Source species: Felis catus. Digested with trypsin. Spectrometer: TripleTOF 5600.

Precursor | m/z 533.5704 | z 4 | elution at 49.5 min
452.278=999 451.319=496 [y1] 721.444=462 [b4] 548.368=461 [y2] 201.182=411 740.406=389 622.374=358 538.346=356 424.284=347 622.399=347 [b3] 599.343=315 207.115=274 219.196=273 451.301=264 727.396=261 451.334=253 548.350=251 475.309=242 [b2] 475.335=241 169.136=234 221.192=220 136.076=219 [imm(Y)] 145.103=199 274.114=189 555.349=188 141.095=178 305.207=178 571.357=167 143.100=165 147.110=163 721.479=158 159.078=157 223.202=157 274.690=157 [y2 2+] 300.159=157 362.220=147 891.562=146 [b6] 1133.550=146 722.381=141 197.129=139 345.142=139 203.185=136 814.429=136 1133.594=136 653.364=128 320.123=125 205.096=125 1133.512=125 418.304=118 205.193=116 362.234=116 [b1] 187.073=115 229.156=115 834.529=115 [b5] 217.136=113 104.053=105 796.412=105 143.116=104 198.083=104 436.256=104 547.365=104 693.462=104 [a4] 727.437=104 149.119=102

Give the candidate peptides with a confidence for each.
[iTRAQ8plex]-GIFVIGFSYPVVPK[iTRAQ8plex] (secure)

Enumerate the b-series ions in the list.
b1, b2, b3, b4, b5 and b6.